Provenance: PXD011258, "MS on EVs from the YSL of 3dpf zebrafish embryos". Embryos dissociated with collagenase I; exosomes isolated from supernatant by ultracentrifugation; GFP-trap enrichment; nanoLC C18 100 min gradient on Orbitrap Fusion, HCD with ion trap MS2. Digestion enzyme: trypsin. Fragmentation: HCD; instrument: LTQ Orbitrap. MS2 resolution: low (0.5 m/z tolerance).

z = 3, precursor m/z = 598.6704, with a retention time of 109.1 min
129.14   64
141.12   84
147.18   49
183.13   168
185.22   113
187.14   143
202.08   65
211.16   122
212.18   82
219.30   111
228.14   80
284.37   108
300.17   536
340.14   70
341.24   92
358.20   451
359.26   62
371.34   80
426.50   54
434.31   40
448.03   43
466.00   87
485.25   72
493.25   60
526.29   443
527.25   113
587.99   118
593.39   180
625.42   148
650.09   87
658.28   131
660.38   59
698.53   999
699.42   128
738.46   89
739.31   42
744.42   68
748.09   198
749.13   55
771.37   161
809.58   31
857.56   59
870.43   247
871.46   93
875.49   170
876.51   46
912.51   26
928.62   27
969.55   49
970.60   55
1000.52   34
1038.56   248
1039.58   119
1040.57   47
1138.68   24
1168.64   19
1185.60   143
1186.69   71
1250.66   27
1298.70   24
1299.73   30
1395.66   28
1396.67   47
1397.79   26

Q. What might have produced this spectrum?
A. ADIVPIFYHLVPAPNK (0.99)

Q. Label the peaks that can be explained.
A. 698.53 y(12)++ | 300.17 b(3) | 358.20 y(3) | 526.29 y(5) | 1038.56 y(9) | 748.09 y(13)++ | 593.39 y(10)++ | 875.49 y(8) | 625.42 y(6) | 187.14 b(2) | 1185.60 y(10) | 1039.58 y(9) iso1 | 527.25 y(5) iso1 | 738.46 y(7) | 466.00 y(12)+++ | 650.09 y(11)++ | 1186.69 y(10) iso1 | 340.14 y(3)-H2O | 129.14 y(1)-H2O | 359.26 y(3) iso1 | 147.18 y(1) | 876.51 y(8) iso1 | 739.31 y(7) iso1 | 1395.66 y(12) | 1250.66 b(11)-H2O | 1298.70 y(11) | 1168.64 y(10)-NH3

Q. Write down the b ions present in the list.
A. b2 and b3.

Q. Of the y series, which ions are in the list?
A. y1, y3, y5, y6, y7, y8, y9, y10, y11, y12 and y13.